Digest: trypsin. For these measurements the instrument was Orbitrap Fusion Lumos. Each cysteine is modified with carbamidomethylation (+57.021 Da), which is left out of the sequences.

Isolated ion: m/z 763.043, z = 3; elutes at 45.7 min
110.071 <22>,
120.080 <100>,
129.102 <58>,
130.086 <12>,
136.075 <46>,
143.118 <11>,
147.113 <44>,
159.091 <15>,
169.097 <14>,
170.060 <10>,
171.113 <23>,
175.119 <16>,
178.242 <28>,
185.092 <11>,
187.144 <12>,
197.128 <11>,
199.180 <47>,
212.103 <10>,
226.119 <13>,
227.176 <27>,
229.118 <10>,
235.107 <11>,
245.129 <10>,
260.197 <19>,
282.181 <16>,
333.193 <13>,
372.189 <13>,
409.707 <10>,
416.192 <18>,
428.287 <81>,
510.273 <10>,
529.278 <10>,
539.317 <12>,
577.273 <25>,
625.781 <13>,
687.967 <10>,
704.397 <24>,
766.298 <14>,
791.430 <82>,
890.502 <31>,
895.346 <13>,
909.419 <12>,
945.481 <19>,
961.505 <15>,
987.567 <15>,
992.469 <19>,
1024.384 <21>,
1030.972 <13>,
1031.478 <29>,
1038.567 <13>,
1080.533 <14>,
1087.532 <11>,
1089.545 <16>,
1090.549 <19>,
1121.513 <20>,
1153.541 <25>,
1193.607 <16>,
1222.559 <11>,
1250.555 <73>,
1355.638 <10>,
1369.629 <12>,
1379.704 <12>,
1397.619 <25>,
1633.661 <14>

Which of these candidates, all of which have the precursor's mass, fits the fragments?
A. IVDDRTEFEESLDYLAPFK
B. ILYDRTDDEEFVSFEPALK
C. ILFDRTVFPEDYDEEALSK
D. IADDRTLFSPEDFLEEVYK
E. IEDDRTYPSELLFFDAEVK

B, namely ILYDRTDDEEFVSFEPALK. Matching the b and y ions to the spectrum gives 2 for A, 13 for B, 4 for C, 3 for D and 2 for E.

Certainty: confident
Marked peaks:
immonium F 120.08
y(1)-H2O 129.10
y(1)-NH3 130.09
immonium Y 136.08
y(1) 147.11
int. PA 169.10
a(2) 199.18
b(2) 227.18
int. SF 235.11
y(2) 260.20
int. PAL 282.18
y(4) 428.29
y(5)-H2O 539.32
b(10)++ 625.78
y(6) 704.40
y(7) 791.43
y(8) 890.50
b(8) 992.47
y(17)++ 1030.97
y(17)++ M+1 1031.48
b(9) 1121.51
a(10) 1222.56
b(10) 1250.56
a(11) 1369.63
b(11) 1397.62